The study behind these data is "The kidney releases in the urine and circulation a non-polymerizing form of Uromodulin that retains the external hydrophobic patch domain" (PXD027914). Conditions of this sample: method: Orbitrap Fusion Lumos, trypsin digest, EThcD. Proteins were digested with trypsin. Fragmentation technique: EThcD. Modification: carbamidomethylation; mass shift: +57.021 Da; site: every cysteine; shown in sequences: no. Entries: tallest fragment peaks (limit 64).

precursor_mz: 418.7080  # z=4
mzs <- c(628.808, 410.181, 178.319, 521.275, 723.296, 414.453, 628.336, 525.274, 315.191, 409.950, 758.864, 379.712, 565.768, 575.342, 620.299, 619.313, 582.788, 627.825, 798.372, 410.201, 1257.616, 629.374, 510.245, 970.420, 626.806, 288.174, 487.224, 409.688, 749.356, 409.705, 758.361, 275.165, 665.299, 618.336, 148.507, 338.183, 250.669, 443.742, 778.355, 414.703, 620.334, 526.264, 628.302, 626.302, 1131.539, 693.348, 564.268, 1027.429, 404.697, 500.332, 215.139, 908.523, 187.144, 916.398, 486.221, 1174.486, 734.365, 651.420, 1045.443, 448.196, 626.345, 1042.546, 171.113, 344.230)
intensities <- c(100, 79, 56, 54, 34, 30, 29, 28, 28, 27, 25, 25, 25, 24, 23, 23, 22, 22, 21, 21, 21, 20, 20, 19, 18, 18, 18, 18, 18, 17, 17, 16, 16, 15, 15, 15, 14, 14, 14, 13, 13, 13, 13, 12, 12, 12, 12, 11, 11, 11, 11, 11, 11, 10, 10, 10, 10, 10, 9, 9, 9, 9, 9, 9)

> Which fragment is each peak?
338.18 = y2 +YR, 526.26 = y4 +ST, 510.25 = z4, 665.30 = z10²⁺, 749.36 = b12²⁺, 344.23 = c3 +TKP, 500.33 = c4 +R, 250.67 = c4²⁺, 629.37 = c5 +E, 315.19 = c5²⁺, 379.71 = c6²⁺ +E, 443.74 = c7²⁺ +Q, 525.27 = c8²⁺ +Y, 414.45 = precursor-NH3⁴⁺, 414.70 = precursor-NH3⁴⁺+i

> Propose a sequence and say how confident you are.
1. TKPREEQYNSTYR (99%)

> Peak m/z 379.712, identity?
It is c6²⁺ at m/z 379.712: the first 6 residues (TKPREE), charge 2+.

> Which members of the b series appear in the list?
b12.

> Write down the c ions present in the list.
c3, c4, c5, c6, c7 and c8.

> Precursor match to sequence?
The deviation from the calculated m/z of 418.7076 is +1.0 ppm.